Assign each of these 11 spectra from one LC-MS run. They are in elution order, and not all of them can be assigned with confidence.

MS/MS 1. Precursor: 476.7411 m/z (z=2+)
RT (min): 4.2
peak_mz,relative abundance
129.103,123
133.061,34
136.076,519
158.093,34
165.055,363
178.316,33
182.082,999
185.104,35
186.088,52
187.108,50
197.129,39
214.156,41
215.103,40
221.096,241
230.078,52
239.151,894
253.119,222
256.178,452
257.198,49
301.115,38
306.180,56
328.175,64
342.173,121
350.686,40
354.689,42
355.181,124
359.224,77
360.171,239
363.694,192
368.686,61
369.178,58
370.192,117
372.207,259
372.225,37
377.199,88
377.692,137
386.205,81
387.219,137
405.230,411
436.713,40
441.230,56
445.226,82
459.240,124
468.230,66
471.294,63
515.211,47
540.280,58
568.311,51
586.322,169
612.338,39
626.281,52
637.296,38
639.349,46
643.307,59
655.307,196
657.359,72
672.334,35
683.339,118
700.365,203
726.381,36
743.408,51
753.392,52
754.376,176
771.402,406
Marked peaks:
* 182.082 = y1
* 253.119 = y2
* 257.198 = b2
* 372.225 = b3
* 471.294 = b4
* 586.322 = b5
* 700.365 = b6
* 350.686 = b6 2+
* 771.402 = b7
* 386.205 = b7 2+
* 568.311 = b5-H2O
* 683.339 = b6-NH3
* 342.173 = b6-NH3 2+
* 753.392 = b7-H2O
* 754.376 = b7-NH3
* 377.199 = b7-H2O 2+
* 377.692 = b7-NH3 2+
* 743.408 = a7
* 468.230 = p-NH3 2+
* 158.093 = internal-NA-CO
* 186.088 = internal-NA
* 187.108 = internal-DV-CO
* 215.103 = internal-DV
* 230.078 = internal-DN
* 301.115 = internal-DNA
* 136.076 = Imm-Y
Match: KKDVDNAY
Estimated probability: 0.99
Runners-up: none in contention
Theoretical neutral mass: 951.4662 Da
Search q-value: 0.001
Protein match: Keratin, type II cytoskeletal 2 epidermal (KRT2, P35908)
Organism: Homo sapiens
Precursor neutral mass: 951.468 Da

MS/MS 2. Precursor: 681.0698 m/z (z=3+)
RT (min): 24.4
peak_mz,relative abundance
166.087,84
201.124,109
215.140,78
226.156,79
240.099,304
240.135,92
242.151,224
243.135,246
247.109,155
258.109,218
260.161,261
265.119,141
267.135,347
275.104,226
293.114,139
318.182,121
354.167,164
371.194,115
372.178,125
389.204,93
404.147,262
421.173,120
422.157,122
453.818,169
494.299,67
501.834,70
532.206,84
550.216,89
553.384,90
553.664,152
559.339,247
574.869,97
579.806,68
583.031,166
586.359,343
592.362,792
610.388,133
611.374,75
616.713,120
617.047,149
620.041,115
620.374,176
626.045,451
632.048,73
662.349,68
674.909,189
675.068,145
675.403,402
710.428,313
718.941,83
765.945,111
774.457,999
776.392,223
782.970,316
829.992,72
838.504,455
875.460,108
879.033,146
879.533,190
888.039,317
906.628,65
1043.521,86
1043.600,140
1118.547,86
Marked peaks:
* 166.087 = y1
* 267.135 = y2
* 494.299 = y4
* 553.384 = b5
* 906.628 = b8
* 453.818 = b8 2+
* 574.869 = b10 2+
* 610.388 = b11 2+
* 674.909 = b12 2+
* 710.428 = b13 2+
* 774.457 = b14 2+
* 838.504 = b15 2+
* 888.039 = b16 2+
* 875.460 = y8-H2O
* 1118.547 = y10-NH3
* 501.834 = b9-H2O 2+
* 765.945 = b14-NH3 2+
* 829.992 = b15-NH3 2+
* 879.033 = b16-H2O 2+
* 879.533 = b16-NH3 2+
* 675.068 = p-H2O 3+
Match: LRVIAKPKNQAEAQKVTF
Estimated probability: 0.99
Runners-up: none in contention
Theoretical neutral mass: 2040.1844 Da
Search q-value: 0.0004
Protein match: Nectin-2 (NECTIN2, Q92692)
Organism: Homo sapiens
Precursor neutral mass: 2040.188 Da

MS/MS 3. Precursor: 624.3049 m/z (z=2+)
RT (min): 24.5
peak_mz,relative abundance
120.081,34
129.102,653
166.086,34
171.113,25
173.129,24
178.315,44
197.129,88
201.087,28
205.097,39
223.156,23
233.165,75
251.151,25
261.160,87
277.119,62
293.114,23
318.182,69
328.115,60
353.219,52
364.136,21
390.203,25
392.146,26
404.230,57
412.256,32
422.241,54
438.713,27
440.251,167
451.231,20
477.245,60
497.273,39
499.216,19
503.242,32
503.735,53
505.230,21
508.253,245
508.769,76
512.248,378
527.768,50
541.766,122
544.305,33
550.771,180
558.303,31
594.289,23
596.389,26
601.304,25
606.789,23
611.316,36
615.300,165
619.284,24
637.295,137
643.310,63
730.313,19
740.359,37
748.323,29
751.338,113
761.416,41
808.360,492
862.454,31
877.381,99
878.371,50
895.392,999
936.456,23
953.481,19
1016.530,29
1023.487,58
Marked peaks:
* 166.086 = y1
* 451.231 = y3
* 508.253 = y4
* 637.295 = y5
* 751.338 = y6
* 808.360 = y7
* 895.392 = y8
* 1023.487 = y9
* 512.248 = y9 2+
* 353.219 = b3
* 440.251 = b4
* 497.273 = b5
* 611.316 = b6
* 740.359 = b7
* 953.481 = b9
* 477.245 = b9 2+
* 541.766 = b10 2+
* 277.119 = y2-H2O
* 619.284 = y5-H2O
* 877.381 = y8-H2O
* 878.371 = y8-NH3
* 503.242 = y9-H2O 2+
* 503.735 = y9-NH3 2+
* 422.241 = b4-H2O
* 594.289 = b6-NH3
* 936.456 = b9-NH3
* 197.129 = a2
* 412.256 = a4
* 615.300 = p-H2O 2+
* 120.081 = Imm-F
Match: (-17.03)-QIKSGNEGREF
Estimated probability: 0.99
Runners-up: none in contention
Theoretical neutral mass: 1246.5942 Da
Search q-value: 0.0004
Protein match: Fibulin-5 (FBLN5, Q9UBX5)
Organism: Homo sapiens
Precursor neutral mass: 1246.595 Da

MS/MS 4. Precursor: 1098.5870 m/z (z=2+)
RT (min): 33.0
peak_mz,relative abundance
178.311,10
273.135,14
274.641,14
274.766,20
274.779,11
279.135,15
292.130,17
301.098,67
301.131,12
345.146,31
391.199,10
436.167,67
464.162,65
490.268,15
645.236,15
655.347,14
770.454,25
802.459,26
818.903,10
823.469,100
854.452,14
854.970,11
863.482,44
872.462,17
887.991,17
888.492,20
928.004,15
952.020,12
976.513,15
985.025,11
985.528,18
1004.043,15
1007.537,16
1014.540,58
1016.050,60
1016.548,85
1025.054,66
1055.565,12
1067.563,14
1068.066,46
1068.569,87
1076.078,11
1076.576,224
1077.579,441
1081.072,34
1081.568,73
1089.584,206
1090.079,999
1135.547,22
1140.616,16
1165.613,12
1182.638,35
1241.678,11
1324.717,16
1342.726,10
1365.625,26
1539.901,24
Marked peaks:
* 1014.540 = y8
* 1241.678 = y10
* 1342.726 = y11
* 863.482 = y14 2+
* 928.004 = y15 2+
* 985.025 = y16 2+
* 854.452 = b7
* 1182.638 = b10
* 823.469 = b14 2+
* 887.991 = b15 2+
* 952.020 = b16 2+
* 1016.050 = b17 2+
* 1324.717 = y11-H2O
* 854.970 = y14-NH3 2+
* 976.513 = y16-NH3 2+
* 1165.613 = b10-NH3
* 1007.537 = b17-NH3 2+
* 1089.584 = p-H2O 2+
* 1090.079 = p-NH3 2+
* 888.492 = b15 2+ iso1
* 985.528 = y16 2+ iso1
* 1016.548 = b17 2+ iso1
Match: INNEQVRTARPPLREQQF
Estimated probability: 0.99
Runners-up: none in contention
Theoretical neutral mass: 2195.1559 Da
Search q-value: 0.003
Precursor neutral mass: 2195.159 Da

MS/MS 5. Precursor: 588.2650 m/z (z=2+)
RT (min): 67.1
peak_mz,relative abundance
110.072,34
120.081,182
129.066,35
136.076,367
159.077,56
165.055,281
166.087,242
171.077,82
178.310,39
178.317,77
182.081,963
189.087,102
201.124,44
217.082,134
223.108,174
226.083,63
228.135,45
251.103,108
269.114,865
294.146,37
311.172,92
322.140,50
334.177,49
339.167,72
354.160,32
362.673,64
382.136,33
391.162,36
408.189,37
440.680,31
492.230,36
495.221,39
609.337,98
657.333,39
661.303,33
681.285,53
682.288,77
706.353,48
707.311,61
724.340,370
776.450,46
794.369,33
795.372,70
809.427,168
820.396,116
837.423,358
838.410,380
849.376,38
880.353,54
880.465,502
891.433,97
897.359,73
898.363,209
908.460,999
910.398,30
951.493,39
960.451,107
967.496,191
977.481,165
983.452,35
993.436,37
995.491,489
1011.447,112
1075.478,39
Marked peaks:
* 166.087 = y1
* 217.082 = b2
* 897.359 = b8
* 189.087 = a2
* 110.072 = Imm-H
* 120.081 = Imm-F
Match: TDGELHEDLF
Estimated probability: 0.80
Runners-up: none in contention
Precursor neutral mass: 1174.515 Da

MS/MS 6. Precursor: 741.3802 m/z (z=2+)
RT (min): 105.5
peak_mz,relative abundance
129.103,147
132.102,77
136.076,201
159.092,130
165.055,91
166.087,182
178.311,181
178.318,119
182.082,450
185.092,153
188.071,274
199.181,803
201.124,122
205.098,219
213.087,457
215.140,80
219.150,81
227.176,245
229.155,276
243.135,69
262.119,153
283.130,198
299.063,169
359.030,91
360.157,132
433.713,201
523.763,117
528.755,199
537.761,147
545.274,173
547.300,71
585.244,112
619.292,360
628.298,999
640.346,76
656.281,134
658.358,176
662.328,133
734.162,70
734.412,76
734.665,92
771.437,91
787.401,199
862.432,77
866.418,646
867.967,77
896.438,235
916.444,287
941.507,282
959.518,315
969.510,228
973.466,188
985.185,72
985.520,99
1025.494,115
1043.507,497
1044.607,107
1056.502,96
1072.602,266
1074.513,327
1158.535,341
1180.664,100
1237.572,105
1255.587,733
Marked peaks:
* 182.082 = y1
* 283.130 = y2
* 896.438 = y8
* 1043.507 = y9
* 1158.535 = y10
* 1255.587 = y11
* 628.298 = y11 2+
* 227.176 = b2
* 771.437 = b7
* 1025.494 = y9-H2O
* 1237.572 = y11-H2O
* 619.292 = y11-H2O 2+
* 199.181 = a2
* 360.157 = internal-PDF
* 545.274 = internal-PDFGK
* 658.358 = internal-PDFGKL
* 136.076 = Imm-Y
Match: LIPDFGKLEEGTY
Estimated probability: 0.99
Runners-up: none in contention
Theoretical neutral mass: 1480.7450 Da
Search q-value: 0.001
Protein match: Immunoglobulin superfamily containing leucine-rich repeat protein (ISLR, O14498)
Organism: Homo sapiens
Precursor neutral mass: 1480.746 Da

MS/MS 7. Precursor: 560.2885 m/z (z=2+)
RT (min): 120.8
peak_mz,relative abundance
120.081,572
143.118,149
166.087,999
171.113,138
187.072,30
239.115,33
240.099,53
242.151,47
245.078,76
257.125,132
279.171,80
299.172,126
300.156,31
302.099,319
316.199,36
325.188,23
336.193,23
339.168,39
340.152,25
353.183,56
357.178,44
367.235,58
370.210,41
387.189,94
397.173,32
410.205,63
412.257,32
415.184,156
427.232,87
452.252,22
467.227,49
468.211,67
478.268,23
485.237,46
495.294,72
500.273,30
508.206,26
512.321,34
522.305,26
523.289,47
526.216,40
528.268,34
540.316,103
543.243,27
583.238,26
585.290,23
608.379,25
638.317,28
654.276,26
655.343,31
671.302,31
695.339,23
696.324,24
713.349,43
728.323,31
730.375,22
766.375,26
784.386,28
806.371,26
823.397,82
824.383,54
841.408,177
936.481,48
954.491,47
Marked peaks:
* 166.087 = y1
* 279.171 = y2
* 336.193 = y3
* 171.113 = b2
* 299.172 = b3
* 427.232 = b4
* 540.316 = b5
* 655.343 = b6
* 784.386 = b7
* 841.408 = b8
* 954.491 = b9
* 410.205 = b4-NH3
* 522.305 = b5-H2O
* 523.289 = b5-NH3
* 638.317 = b6-NH3
* 766.375 = b7-H2O
* 823.397 = b8-H2O
* 824.383 = b8-NH3
* 936.481 = b9-H2O
* 143.118 = a2
* 512.321 = a5
* 187.072 = internal-EG
* 242.151 = internal-LQ
* 245.078 = internal-DE
* 257.125 = internal-QQ
* 300.156 = internal-EGL
* 302.099 = internal-DEG
* 357.178 = internal-QLD
* 370.210 = internal-LQQ
* 415.184 = internal-LDEG
* 485.237 = internal-QQLD
* 120.081 = Imm-F
Match: GLQQLDEGLF
Estimated probability: 0.99
Runners-up: none in contention
Theoretical neutral mass: 1118.5608 Da
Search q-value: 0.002
Protein match: Vasorin (VASN, Q6EMK4)
Organism: Homo sapiens
Precursor neutral mass: 1118.562 Da

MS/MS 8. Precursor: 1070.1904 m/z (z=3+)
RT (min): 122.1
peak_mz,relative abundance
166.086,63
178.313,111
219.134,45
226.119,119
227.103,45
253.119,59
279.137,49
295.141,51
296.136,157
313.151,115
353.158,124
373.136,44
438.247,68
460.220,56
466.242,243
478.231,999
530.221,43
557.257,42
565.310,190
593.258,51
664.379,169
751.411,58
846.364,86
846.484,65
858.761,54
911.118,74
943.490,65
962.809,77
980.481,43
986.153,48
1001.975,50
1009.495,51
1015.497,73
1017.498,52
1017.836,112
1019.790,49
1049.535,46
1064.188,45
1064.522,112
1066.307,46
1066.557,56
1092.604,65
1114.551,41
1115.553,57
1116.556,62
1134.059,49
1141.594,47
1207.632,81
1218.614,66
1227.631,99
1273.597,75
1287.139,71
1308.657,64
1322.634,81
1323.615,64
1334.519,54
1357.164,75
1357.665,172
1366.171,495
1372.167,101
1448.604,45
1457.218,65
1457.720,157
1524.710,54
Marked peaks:
* 166.086 = y1
* 253.119 = y2
* 478.231 = y5
* 593.258 = y6
* 1322.634 = y25 2+
* 1372.167 = y26 2+
* 1457.218 = y28 2+
* 1017.498 = y29 3+
* 296.136 = b3
* 353.158 = b4
* 466.242 = b5
* 565.310 = b6
* 664.379 = b7
* 751.411 = b8
* 1092.604 = b11
* 1207.632 = b12
* 943.490 = b18 2+
* 1049.535 = b20 2+
* 1141.594 = b22 2+
* 1308.657 = b25 2+
* 1366.171 = b26 2+
* 460.220 = y5-H2O
* 846.484 = b9-H2O
* 1218.614 = b24-NH3 2+
* 1357.164 = b26-H2O 2+
* 1357.665 = b26-NH3 2+
* 438.247 = a5
* 1064.188 = p-H2O 3+
* 1064.522 = p-NH3 3+
* 226.119 = internal-PGA
* 313.151 = internal-PGAS
* 1017.836 = y29 3+ iso1
* 1457.720 = y28 2+ iso1
Match: TGHGIVVSILDDGIEKNHPDLAGNYDPGASF
Estimated probability: 0.99
Runners-up: none in contention
Theoretical neutral mass: 3207.5473 Da
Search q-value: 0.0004
Protein match: Furin (FURIN, P09958)
Organism: Homo sapiens
Precursor neutral mass: 3207.549 Da

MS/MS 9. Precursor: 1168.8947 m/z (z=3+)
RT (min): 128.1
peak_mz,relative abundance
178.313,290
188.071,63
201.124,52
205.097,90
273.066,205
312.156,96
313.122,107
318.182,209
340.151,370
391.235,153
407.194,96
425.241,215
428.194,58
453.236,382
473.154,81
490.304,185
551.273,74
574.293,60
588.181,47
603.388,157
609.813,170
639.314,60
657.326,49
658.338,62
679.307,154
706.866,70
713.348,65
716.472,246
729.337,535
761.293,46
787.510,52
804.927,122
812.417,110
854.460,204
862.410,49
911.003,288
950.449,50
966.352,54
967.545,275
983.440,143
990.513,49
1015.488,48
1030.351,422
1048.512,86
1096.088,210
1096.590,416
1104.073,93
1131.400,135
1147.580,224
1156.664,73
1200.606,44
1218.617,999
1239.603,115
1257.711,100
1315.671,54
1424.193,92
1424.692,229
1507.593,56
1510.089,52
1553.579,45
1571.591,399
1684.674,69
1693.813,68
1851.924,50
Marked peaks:
* 313.122 = y2
* 473.154 = y3
* 588.181 = y4
* 1030.351 = y8
* 1131.400 = y9
* 1571.591 = y13
* 1684.674 = y14
* 862.410 = b8
* 1048.512 = b10
* 1147.580 = b11
* 574.293 = b11 2+
* 1218.617 = b12
* 609.813 = b12 2+
* 1315.671 = b13
* 658.338 = b13 2+
* 706.866 = b14 2+
* 804.927 = b16 2+
* 854.460 = b17 2+
* 911.003 = b18 2+
* 967.545 = b19 2+
* 966.352 = y8-CH4SO
* 1507.593 = y13-CH4SO
* 1553.579 = y13-H2O
* 1200.606 = b12-H2O
* 312.156 = internal-PDV
* 391.235 = internal-PPPV
* 425.241 = internal-LPDV
* 490.304 = internal-PPPVV
* 603.388 = internal-PPPVVL
Match: KKC(+57.02)SGTEASVVAPPPVVLLPDVETPSEEDC(+57.02)M(+15.99)F
Estimated probability: 0.90
Runners-up: none in contention
Theoretical neutral mass: 3503.6510 Da
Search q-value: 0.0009
Protein match: Plasminogen (PLG, P00747)
Organism: Homo sapiens
Precursor neutral mass: 3503.662 Da

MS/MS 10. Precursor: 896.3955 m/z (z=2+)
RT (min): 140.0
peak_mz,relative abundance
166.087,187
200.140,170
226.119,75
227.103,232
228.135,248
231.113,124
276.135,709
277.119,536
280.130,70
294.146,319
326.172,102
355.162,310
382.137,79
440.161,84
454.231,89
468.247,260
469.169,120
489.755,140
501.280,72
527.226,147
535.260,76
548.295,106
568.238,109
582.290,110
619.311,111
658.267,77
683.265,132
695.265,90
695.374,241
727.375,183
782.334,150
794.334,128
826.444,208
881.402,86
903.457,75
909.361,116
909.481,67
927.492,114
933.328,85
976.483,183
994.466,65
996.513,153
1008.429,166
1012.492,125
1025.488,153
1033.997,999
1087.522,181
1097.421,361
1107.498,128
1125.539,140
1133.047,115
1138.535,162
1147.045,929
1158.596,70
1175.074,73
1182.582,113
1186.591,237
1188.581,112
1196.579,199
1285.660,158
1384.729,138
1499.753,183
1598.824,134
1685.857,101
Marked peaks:
* 166.087 = y1
* 280.130 = y2
* 440.161 = y3
* 1097.421 = y8
* 228.135 = b2
* 454.231 = b4
* 582.290 = b5
* 695.374 = b6
* 903.457 = b8-NH3
* 200.140 = a2
Match: NIPEQLPQWDMC(+57.02)NF
Estimated probability: 0.90
Runners-up: none in contention
Theoretical neutral mass: 1790.7756 Da
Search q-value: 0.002
Protein match: Lysosomal protective protein (CTSA, P10619)
Organism: Homo sapiens
Precursor neutral mass: 1790.776 Da

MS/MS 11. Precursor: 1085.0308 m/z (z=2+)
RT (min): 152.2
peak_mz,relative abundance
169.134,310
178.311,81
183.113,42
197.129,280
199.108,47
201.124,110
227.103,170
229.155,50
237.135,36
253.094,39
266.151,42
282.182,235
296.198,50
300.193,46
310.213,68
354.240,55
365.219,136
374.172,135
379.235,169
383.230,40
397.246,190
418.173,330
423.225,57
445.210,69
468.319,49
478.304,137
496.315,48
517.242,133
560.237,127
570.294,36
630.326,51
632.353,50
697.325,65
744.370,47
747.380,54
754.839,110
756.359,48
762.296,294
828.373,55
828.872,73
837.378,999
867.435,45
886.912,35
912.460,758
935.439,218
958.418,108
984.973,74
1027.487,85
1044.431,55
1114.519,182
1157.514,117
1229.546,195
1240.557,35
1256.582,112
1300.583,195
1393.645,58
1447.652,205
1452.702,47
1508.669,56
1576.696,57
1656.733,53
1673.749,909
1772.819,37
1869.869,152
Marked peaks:
* 418.173 = y3
* 517.242 = y4
* 630.326 = y5
* 744.370 = y6
* 912.460 = y8
* 1027.487 = y9
* 1114.519 = y10
* 1229.546 = y11
* 1300.583 = y12
* 1447.652 = y13
* 1576.696 = y14
* 1673.749 = y15
* 837.378 = y15 2+
* 1772.819 = y16
* 886.912 = y16 2+
* 1869.869 = y17
* 935.439 = y17 2+
* 984.973 = y18 2+
* 201.124 = b2
* 300.193 = b3
* 397.246 = b4
* 496.315 = b5
* 1656.733 = y15-NH3
* 828.373 = y15-H2O 2+
* 828.872 = y15-NH3 2+
* 183.113 = b2-H2O
* 282.182 = b3-H2O
* 379.235 = b4-H2O
* 478.304 = b5-H2O
* 468.319 = a5
* 169.134 = internal-VP-CO
* 197.129 = internal-VP
* 199.108 = internal-PE-CO
* 227.103 = internal-PE
* 237.135 = internal-VH
* 253.094 = internal-HD
* 296.198 = internal-VPV
* 374.172 = internal-PEF
* 383.230 = internal-SVPV
* 423.225 = internal-PVPE
* 445.210 = internal-PEFA
* 560.237 = internal-PEFAD
* 570.294 = internal-PVPEF
* 632.353 = internal-PANIVH
Match: ISVPVPEFADSDPANIVHDF
Estimated probability: 0.99
Runners-up: none in contention
Theoretical neutral mass: 2168.0426 Da
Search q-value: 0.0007
Protein match: Integral membrane protein 2B (ITM2B, Q9Y287)
Organism: Homo sapiens
Precursor neutral mass: 2168.047 Da

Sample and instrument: Source organism: Homo sapiens. Conditions of this sample: method: Orbitrap Fusion Lumos, chymotrypsin digest, EThcD. Proteolysis: chymotrypsin. Note that fragmentation was by HCD.